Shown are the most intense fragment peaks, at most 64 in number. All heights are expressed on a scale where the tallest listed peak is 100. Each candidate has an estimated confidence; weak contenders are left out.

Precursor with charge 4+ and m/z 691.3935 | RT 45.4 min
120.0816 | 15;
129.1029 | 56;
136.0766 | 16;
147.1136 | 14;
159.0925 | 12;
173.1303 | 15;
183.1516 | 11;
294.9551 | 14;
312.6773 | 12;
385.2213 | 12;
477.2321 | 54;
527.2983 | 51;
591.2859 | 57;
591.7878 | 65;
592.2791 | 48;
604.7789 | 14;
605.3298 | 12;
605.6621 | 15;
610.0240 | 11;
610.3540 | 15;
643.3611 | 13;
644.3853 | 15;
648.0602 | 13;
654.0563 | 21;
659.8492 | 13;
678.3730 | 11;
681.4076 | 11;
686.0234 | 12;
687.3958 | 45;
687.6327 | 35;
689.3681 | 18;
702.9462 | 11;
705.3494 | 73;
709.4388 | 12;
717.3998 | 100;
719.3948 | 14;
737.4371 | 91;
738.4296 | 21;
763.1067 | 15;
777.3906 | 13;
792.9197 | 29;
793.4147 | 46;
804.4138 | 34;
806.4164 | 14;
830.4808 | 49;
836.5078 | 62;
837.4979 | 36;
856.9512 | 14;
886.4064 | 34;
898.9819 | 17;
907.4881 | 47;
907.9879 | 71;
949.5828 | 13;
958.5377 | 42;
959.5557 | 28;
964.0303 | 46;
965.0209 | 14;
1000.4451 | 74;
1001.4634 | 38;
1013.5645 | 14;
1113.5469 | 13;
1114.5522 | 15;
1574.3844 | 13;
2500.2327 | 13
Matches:
- RLQEPIVLTKWRHSTIVLDTNDK, near certain
PTMs: none | Molecular formula: C123H204N36O36 | Monoisotopic mass: 2761.5239 Da | Backbone bonds with an ion: 11 of 22 | From protein: Rho GTPase-activating protein 12 (ARHGAP12, Q8IWW6) | Location: 410-432 | Species: Homo sapiens | Residues the ladder does not order: R1-E4, W11-I16, L18-D19, T20-D22
Assignments: 147.1136 y1, 477.2321 y4, 705.3494 y6, 804.4138 y7, 792.9197 y13^2, 856.9512 y14^2, 907.4881 y15^2, 605.3298 y15^3, 964.0303 y16^2, 1013.5645 y17^2, 527.2983 b4, 312.6773 b5^2, 737.4371 b6, 836.5078 b7, 949.5828 b8, 129.1029 y1-18, 898.9819 y15-17^2, 709.4388 a6, 159.0925 immonium W, 605.6621 y15^3+i, 793.4147 y13^2+i, 907.9879 y15^2+i

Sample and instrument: Sample species: Homo sapiens. Peptides were produced with trypsin as the protease. Note that fragmentation was by HCD.